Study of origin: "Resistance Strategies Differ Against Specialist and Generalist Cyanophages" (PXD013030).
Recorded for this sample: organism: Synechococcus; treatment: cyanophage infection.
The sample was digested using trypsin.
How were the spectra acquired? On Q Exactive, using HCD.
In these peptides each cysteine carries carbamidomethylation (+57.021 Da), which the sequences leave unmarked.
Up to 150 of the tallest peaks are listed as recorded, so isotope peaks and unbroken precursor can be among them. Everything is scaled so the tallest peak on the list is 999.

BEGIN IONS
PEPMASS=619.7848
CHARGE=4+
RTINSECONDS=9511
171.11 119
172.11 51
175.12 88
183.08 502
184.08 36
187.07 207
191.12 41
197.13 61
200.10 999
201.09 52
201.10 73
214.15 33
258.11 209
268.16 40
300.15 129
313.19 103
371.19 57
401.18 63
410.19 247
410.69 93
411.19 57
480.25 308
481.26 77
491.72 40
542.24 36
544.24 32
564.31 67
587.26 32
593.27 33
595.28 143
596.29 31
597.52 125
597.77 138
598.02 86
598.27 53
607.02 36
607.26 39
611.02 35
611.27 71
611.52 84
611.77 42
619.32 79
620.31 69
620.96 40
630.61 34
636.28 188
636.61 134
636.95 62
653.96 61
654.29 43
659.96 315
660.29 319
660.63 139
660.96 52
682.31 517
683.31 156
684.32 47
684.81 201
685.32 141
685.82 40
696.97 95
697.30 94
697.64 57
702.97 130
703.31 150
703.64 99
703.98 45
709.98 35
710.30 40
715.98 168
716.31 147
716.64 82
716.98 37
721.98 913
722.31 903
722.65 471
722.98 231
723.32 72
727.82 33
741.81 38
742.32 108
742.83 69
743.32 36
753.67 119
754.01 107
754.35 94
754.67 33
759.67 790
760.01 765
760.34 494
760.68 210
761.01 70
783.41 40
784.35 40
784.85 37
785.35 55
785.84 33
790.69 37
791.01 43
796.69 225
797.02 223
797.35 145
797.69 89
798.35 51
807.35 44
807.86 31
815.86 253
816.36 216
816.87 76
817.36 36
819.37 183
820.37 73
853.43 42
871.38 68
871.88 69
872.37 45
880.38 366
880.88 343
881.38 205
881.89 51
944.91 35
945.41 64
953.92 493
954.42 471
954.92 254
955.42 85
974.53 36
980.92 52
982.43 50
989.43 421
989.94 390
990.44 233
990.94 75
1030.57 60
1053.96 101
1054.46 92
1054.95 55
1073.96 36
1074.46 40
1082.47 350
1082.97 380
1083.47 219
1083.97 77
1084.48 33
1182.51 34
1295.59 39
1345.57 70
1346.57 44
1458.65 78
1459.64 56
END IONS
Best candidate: AQLGEAFEFDRETYHSDGTFR (confidence 99%)
Modified residues: none | Molecular formula: C109H154N30O37 | Mass error: +0.4 ppm | Intensity explained: 80% | Bond coverage: 16 of 20 | Observed mass: 2475.110 Da | Residues whose order the peaks leave open: A1-Q2, R11-E12, G18-F20
Identified fragments: y(1) (175.12), y(4) (480.25), y(5) (595.28), y(6) (682.31), y(7) (819.37), y(7)^2+ (410.19), y(8) (982.43), y(8)^2+ (491.72), y(9)^2+ (542.24), y(11)^2+ (684.81), y(12)^2+ (742.32), y(13)^2+ (815.86), y(13)^3+ (544.24), y(14)^2+ (880.38), y(14)^3+ (587.26), y(15)^2+ (953.92), y(15)^3+ (636.28), y(16)^2+ (989.43), y(16)^3+ (659.96), y(17)^2+ (1053.96), y(17)^3+ (702.97), y(18)^2+ (1082.47), y(18)^3+ (721.98), y(19)^3+ (759.67), b(2) (200.10), b(3) (313.19), y(7)-H2O^2+ (401.18), y(13)-NH3^2+ (807.35), y(14)-H2O^2+ (871.38), y(15)-H2O^2+ (944.91), y(15)-NH3^2+ (945.41), y(16)-NH3^2+ (980.92), b(2)-NH3 (183.08), a(2) (172.11), internal LG (171.11), internal GE (187.07), internal EA (201.09), internal GEA (258.11), internal LGE (300.15), internal LGEA (371.19), b(2)-NH3 iso1 (184.08), b(2) iso1 (201.10), y(7)^2+ iso1 (410.69), y(7)^2+ iso2 (411.19), y(4) iso1 (481.26), y(5) iso1 (596.29), y(15)^3+ iso1 (636.61), y(15)^3+ iso2 (636.95), y(16)^3+ iso1 (660.29), y(16)^3+ iso2 (660.63), y(16)^3+ iso3 (660.96), y(6) iso1 (683.31), y(6) iso2 (684.32), y(11)^2+ iso1 (685.32), y(11)^2+ iso2 (685.82), y(17)^3+ iso1 (703.31), y(17)^3+ iso2 (703.64), y(17)^3+ iso3 (703.98), y(18)^3+ iso1 (722.31), y(18)^3+ iso2 (722.65), y(18)^3+ iso3 (722.98), y(12)^2+ iso1 (742.83), y(19)^3+ iso1 (760.01), y(19)^3+ iso2 (760.34), y(19)^3+ iso3 (760.68), y(13)-NH3^2+ iso1 (807.86), y(13)^2+ iso1 (816.36), y(13)^2+ iso2 (816.87), y(13)^2+ iso3 (817.36), y(7) iso1 (820.37), y(14)-H2O^2+ iso1 (871.88), y(14)^2+ iso1 (880.88), y(14)^2+ iso2 (881.38), y(14)^2+ iso3 (881.89), y(15)^2+ iso1 (954.42), y(15)^2+ iso2 (954.92), y(15)^2+ iso3 (955.42), y(16)^2+ iso1 (989.94), y(16)^2+ iso2 (990.44), y(16)^2+ iso3 (990.94), y(17)^2+ iso1 (1054.46), y(17)^2+ iso2 (1054.95), y(18)^2+ iso1 (1082.97), y(18)^2+ iso2 (1083.47), y(18)^2+ iso3 (1083.97)